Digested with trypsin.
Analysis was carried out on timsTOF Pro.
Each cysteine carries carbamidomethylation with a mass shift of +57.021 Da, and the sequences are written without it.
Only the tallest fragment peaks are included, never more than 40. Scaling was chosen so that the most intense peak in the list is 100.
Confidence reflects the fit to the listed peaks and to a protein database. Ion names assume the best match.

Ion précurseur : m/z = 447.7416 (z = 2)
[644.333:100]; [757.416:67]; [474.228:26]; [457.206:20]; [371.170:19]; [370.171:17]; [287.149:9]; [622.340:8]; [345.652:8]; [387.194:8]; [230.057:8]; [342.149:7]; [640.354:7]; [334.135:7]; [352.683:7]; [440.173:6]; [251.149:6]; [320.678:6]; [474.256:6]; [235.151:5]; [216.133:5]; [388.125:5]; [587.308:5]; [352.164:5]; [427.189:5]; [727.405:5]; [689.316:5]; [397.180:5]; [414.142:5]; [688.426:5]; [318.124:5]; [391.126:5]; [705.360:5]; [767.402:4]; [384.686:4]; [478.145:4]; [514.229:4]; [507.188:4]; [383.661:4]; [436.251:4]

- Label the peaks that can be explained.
  251.149,b2
370.171,y3-NH3
387.194,y3
457.206,y4-NH3
474.228,y4
587.308,y5
644.333,y6
757.416,y7

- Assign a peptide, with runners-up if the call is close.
  1) HLGISPDR [high]

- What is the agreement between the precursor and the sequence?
  theoretical_mz=447.7432; error=-3.6 ppm.

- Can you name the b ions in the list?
  b2.

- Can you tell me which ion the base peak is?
  Peak m/z 644.333 -> y6: the last 6 residues (GISPDR), charge 1+.

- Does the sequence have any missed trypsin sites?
  No missed cleavages.